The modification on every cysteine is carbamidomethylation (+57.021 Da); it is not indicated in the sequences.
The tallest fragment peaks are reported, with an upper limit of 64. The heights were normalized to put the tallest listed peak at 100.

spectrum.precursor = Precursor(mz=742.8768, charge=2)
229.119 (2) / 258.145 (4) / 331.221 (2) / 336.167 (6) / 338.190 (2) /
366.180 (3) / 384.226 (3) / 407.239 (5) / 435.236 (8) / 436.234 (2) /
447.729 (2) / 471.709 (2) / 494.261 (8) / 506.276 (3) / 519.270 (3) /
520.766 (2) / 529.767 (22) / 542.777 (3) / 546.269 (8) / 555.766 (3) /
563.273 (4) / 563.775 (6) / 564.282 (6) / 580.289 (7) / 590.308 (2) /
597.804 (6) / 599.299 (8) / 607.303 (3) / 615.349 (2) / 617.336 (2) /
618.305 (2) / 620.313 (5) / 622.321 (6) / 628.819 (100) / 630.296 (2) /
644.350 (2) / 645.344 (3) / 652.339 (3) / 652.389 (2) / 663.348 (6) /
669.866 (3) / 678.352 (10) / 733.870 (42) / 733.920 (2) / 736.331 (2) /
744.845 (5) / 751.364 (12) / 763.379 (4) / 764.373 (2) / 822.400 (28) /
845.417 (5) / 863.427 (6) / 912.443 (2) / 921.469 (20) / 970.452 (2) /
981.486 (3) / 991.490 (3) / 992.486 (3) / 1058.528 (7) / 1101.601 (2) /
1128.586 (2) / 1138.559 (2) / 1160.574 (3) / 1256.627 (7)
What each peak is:
- 229.119: b2
- 258.145: y2-H2O
- 336.167: internal PTH
- 435.236: internal VPTH
- 494.261: y4
- 506.276: internal PTHVA
- 520.766: y9-H2O^2
- 529.767: y9^2
- 546.269: b5-H2O
- 564.282: b5
- 580.289: y10^2
- 622.321: y5
- 628.819: y11^2
- 663.348: b6
- 678.352: y12^2
- 733.870: p-H2O^2
- 751.364: y6
- 822.400: y7
- 845.417: b8-H2O
- 863.427: b8
- 921.469: y8
- 991.490: b9
- 992.486: b9 isotope
- 1058.528: y9
- 1138.559: b10
- 1256.627: y11
Putative peptide: EVPTHVAEQFAEK (prob. 0.99)
PTMs: none | Molecular formula: C66H101N17O22 | Calculated monoisotopic mass: 1483.7307 Da | Mass error: +5.6 ppm | Matched intensity: 74% | Bonds covered: 10 of 12 | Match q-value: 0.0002 | Stretches of unproven order: A11-K13

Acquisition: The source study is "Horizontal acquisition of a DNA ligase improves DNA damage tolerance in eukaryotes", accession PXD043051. Source organism: Adineta vaga. Sample details: material: whole animal soluble protein extract. Digestion of the proteins employed trypsin. Which instrument? timsTOF Pro.